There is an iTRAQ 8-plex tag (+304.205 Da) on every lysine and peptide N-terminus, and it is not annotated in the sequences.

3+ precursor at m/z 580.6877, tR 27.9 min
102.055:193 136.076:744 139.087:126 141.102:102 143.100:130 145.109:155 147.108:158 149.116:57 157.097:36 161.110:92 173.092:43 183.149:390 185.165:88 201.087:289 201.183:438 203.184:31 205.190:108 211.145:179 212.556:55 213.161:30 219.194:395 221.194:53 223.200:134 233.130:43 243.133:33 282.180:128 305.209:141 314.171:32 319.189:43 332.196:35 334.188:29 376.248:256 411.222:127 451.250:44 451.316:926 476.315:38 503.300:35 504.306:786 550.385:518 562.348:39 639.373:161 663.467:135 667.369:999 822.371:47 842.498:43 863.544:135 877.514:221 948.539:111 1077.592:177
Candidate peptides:
1. AQYPIAELVK (prob. 99%)
Molecular formula: C67[13C]14H134N18[15N]2O21
Intensity explained: 74%
Bonds covered: 8 of 9
Protein's organism: Acanthochromis polyacanthus
Residues whose order the peaks leave open: P4-I5
Peak labels:
- imm E, 102.055
- imm Y, 136.076
- internal-AE-CO, 173.092
- internal-PI-CO, 183.149
- internal-LV-CO, 185.165
- internal-AE, 201.087
- internal-PI, 211.145
- internal-LV, 213.161
- internal-EL, 243.133
- internal-PIA, 282.180
- whole tag, 305.209
- internal-IAE, 314.171
- b1, 376.248
- internal-PIAE, 411.222
- y1, 451.316
- a2, 476.315
- b2, 504.306
- y2, 550.385
- a3, 639.373
- y3, 663.467
- b3, 667.369
- y5, 863.544
- b5, 877.514
- b6, 948.539
- b7, 1077.592

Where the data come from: The biological source of the sample is Acanthochromis polyacanthus. The digesting enzyme was trypsin. Instrument used: Q Exactive HF.